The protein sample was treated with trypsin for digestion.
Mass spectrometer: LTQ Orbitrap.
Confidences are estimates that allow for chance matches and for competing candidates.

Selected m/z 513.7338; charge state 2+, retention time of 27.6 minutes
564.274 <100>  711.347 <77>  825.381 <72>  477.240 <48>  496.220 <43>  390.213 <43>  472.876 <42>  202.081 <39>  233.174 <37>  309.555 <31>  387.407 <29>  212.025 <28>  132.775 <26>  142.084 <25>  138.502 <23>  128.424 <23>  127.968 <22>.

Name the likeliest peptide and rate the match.
1. NSNFSSGASR (very strong)

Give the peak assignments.
390.213 y4, 477.240 y5, 564.274 y6, 711.347 y7, 825.381 y8, 202.081 b2

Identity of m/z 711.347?
Ion: y7. m/z: 711.347. Corresponds to the last 7 residues (FSSGASR), charge 1+.

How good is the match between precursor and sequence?
The error is +0.4 ppm relative to the theoretical m/z of 513.7336.

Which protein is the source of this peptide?
Auxin transport protein BIG (BIG, Q9SRU2), residues 3642 to 3651 (shared; other genes: 4).